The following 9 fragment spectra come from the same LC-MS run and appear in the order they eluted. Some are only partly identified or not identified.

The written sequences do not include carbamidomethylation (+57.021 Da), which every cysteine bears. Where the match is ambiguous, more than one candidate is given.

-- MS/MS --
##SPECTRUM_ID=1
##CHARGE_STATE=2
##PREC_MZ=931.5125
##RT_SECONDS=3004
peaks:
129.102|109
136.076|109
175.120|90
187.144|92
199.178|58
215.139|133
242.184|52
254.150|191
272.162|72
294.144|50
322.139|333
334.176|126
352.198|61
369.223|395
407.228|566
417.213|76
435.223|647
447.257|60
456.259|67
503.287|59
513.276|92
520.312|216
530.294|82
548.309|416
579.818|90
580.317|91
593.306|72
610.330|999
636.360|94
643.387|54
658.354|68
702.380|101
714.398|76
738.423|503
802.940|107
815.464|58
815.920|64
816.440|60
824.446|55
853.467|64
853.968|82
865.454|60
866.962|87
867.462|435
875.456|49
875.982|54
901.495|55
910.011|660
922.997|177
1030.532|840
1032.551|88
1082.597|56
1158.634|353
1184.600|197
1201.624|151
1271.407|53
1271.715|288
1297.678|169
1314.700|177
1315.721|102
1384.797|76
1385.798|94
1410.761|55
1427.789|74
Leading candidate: ITGYIIK(carb)YEKPGSPPR
Conf.: strong
Molecular formula: C86H136N22O24
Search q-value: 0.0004
Peaks accounted for: y6 = 610.330, y9 = 1030.532, b4 = 435.223, a4 = 407.228, y7 = 738.423, y8 = 867.462, b5 = 548.309, y3 = 369.223, internal-TGY = 322.139, a5 = 520.312, y10-NH3 = 1184.600, b3-H2O = 254.150, precursor-NH3++ = 922.997, y11 = 1314.700, y11-NH3 = 1297.678, y10 = 1201.624, b2 = 215.139, internal-GYI = 334.176, imm. Y = 136.076, y5 = 513.276, a2 = 187.144, y1 = 175.120, b5-H2O = 530.294, y12++ = 714.398, b4-H2O = 417.213, y12 = 1427.789, y6-NH3 = 593.306, b3 = 272.162, y4 = 456.259, y14-NH3++ = 815.920, y3-NH3 = 352.198, internal-GYII = 447.257, b7-NH3 = 815.464, y14++ = 824.446, y12-NH3 = 1410.761, b6-H2O = 643.387

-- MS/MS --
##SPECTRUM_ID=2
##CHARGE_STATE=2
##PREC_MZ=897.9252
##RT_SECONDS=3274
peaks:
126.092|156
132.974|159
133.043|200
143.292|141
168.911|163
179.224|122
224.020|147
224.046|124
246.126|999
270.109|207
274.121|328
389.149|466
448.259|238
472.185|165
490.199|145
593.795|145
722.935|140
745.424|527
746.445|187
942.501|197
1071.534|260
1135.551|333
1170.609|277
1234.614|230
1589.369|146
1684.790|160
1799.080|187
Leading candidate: CLDTAVENM(ox)PSLK(ac)MK
Conf.: strong
Alternatives: CLDTAVENM(ox)PSLKMK(ac), very weak
Molecular formula: C74H127N19O26S3
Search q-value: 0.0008
Peptide ends: one end was not made by the enzyme
Peaks accounted for for the leading candidate: a2 = 246.126, y6 = 745.424, b3 = 389.149, y9 = 1135.551, b2 = 274.121, y3 = 448.259, y10 = 1234.614, a1 = 133.043, y8-CH4SO = 942.501, b4-H2O = 472.185, imm. K(ac)-NH3 = 126.092, b4 = 490.199

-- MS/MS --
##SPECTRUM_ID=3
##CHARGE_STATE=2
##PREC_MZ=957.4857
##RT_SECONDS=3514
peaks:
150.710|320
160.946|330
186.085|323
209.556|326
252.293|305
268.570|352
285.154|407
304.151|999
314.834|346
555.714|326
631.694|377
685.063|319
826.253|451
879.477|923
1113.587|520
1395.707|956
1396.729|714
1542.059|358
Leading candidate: GLNFSPGQSFPASQAHLR
Conf.: weak
Peaks accounted for: y13 = 1395.707, y8 = 879.477, y10 = 1113.587, b3 = 285.154

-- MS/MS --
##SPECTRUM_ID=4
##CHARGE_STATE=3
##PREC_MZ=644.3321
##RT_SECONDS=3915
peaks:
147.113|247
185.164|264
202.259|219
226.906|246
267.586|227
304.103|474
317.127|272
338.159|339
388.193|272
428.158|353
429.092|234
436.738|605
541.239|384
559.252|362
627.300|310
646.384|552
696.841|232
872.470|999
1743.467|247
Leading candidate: EGMQLISEK(ac)PETEAVVK isolated at M+1
Conf.: strong
Molecular formula: C83H140N20O30S
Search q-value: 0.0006
Peaks accounted for: y8 = 872.470, y8++ = 436.738, b5-H2O = 541.239, b5 = 559.252, b4-H2O = 428.158, internal-PETEAV = 627.300, internal-GMQ = 317.127, y1 = 147.113

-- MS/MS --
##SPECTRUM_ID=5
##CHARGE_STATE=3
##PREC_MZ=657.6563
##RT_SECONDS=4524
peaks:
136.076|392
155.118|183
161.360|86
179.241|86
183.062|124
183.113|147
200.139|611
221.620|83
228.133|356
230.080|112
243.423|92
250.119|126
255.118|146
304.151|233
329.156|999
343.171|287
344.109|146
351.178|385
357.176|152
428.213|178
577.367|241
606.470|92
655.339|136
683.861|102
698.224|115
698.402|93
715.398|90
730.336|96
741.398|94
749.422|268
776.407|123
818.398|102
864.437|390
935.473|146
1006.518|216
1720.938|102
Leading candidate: NLEAINYM(ox)AADGDFK(ac)IK
Conf.: very strong
Molecular formula: C87H135N21O29S
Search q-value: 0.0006
Peptide ends: one end was not made by the enzyme
Peaks accounted for: a2 = 200.139, imm. Y = 136.076, y7 = 864.437, b2 = 228.133, y6 = 749.422, y4 = 577.367, y9 = 1006.518, b4 = 428.213, b3 = 357.176, y8 = 935.473, b6 = 655.339, b7 = 818.398

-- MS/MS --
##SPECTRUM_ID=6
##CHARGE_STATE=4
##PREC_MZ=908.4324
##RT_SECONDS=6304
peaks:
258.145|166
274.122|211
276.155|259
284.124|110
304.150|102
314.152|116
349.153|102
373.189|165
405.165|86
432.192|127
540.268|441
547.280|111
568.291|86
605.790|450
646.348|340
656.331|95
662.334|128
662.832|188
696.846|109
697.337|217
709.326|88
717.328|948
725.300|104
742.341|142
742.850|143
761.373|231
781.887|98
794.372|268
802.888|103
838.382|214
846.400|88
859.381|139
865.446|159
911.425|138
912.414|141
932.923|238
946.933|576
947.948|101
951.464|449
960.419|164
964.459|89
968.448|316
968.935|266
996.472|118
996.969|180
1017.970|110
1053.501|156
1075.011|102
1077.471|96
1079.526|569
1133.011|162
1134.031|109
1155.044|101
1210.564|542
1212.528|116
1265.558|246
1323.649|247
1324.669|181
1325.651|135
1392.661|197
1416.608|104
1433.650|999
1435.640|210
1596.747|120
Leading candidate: DVMQNHLLQMLCLVAMEK(carb)PASTNSDDVRDEK
Conf.: strong
Molecular formula: C149H248N44O53S4
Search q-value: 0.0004
Peaks accounted for: y13 = 1433.650, y13++ = 717.328, b9 = 1079.526, b10 = 1210.564, b10++ = 605.790, b8 = 951.464, b9++ = 540.268, y5 = 646.348, y17++ = 968.448, y14-NH3++ = 794.372, y2 = 276.155, b11 = 1323.649, y11 = 1265.558, y16++ = 932.923, y6 = 761.373, b7 = 838.382, internal-LC = 274.122, b11++ 13C = 662.832, y2-H2O = 258.145, internal-LQM = 373.189, b12++ = 742.341, y7-NH3 = 859.381, b23-H2O++ = 1325.651, b11++ = 662.334, internal-MEK(carb) = 432.192, b13 = 1596.747, y4 = 547.280, y18++ = 1017.970, y13-NH3 = 1416.608, b6 = 725.300, y14++ = 802.888, y9 = 1077.471

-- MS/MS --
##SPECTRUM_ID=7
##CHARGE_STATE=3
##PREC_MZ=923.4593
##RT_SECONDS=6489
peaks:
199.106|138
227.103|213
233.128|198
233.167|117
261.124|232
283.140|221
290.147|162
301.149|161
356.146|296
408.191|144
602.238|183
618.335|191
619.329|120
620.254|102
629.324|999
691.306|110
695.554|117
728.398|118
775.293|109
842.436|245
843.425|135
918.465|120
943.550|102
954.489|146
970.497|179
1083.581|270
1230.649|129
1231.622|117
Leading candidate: EK(ac)PYFPIPEEYTFIQNVPLEDR isolated at M+2
Conf.: strong
Molecular formula: C130H188N28O39
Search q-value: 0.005
Peaks accounted for: y5 = 629.324, internal-PEE = 356.146, y9 = 1083.581, y7 = 842.436, internal-PY = 261.124, internal-PE = 227.103, internal-PY-CO = 233.128, y8 = 970.497, y2 = 290.147, internal-PYF = 408.191, b3++ = 199.106, y10 = 1230.649, y6 = 728.398, internal-PEEYT = 620.254

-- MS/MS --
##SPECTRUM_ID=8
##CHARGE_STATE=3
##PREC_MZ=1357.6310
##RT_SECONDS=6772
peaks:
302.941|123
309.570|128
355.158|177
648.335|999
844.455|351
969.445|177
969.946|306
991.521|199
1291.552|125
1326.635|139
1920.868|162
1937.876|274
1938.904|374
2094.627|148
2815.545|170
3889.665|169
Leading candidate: NSLDCEIVSAK(ac)SSEMN(deam)VLIPTEGGDFNEFPVPEQFK
Conf.: very weak
Alternatives: N(deam)SLDCEIVSAK(ac)SSEMNVLIPTEGGDFNEFPVPEQFK, very weak
Peaks accounted for for the leading candidate: y5 = 648.335, y7 = 844.455, y17++ 13C = 969.946, y17 = 1937.876, y8 = 991.521, y17++ = 969.445, internal-PEQ = 355.158, y17-NH3 = 1920.868

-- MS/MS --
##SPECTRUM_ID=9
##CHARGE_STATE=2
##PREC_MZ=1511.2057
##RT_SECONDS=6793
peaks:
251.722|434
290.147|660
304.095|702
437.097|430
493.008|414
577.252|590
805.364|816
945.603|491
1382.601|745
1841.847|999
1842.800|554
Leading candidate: SESTFK(ac)NTEISFILGQEFDEVTADDR isolated at M+1
Conf.: weak
Peaks accounted for: y16 = 1841.847, y7 = 805.364, y2 = 290.147, y5 = 577.252

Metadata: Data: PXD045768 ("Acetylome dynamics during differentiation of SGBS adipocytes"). Biological source: Homo sapiens. Sample details: strain: SGBS; material: differentiating adipocytes (cells); treatment: adipogenic differentiation; extract: acetyl-lysine immunoaffinity enriched peptides. The peptides come from proteins digested with trypsin. Recorded on Q Exactive HF.